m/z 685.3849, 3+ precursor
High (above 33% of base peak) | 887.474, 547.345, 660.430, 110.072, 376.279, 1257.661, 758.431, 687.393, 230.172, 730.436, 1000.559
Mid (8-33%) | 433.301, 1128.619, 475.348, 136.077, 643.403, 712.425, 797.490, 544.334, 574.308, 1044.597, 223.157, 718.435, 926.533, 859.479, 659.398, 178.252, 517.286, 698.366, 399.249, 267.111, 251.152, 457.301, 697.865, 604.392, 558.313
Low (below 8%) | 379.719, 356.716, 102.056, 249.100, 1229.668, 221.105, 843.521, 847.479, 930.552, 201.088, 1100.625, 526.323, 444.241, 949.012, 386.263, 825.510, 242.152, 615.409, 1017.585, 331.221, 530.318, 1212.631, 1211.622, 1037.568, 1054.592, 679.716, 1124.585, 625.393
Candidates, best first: {"[TMT6plex]-TGEGLAELQEHINGK[TMT6plex]": "99%"}
Formula: C83[13C]8H150N22[15N]2O29; Monoisotopic mass: 2053.1210 Da; Error: +5.8 ppm; Backbone bonds with an ion: 13 of 14; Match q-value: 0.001; Protein match: Small ribosomal subunit biogenesis GTPase RsgA (rsgA, B8FS71); Location: 150-164; Neutral mass: 2053.133 Da
Annotated peaks:
102.056: Imm-E
110.072: Imm-H
201.088: int AE
223.157: int HI-CO
230.172: whole tag
242.152: int LQ
249.100: int EH-H2O
251.152: int HI
267.111: int EH
331.221: b1
376.279: y1
399.249: y5++
433.301: y2
517.286: b3
530.318: y3-NH3
547.345: y3
574.308: b4
643.403: y4-NH3
659.398: a5
660.430: y4
679.716: precursor-NH3+++
687.393: b5
697.865: b11++
698.366: b11++ iso1
730.436: a6
758.431: b6
797.490: y5
859.479: a7
887.474: b7
926.533: y6
1000.559: b8
1037.568: y7-NH3
1054.592: y7
1100.625: a9
1128.619: b9
1229.668: a10
1257.661: b10

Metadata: The sample material stems from Desulfitobacterium hafniense DCB-2. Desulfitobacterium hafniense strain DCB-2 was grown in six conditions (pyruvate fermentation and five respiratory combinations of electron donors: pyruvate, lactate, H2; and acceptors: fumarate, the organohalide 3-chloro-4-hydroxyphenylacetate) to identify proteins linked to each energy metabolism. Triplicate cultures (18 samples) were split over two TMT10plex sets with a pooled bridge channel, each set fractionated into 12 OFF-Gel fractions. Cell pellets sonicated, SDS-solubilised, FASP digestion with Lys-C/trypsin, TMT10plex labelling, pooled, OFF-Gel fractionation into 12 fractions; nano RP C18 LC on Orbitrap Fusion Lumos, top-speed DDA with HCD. Recorded for this sample: strain: DCB-2; material: cells; extract: OFF-Gel peptide fraction; fraction: 03. Protease for the digest: trypsin. Fragment spectra were generated by HCD and measured on Orbitrap Fusion Lumos.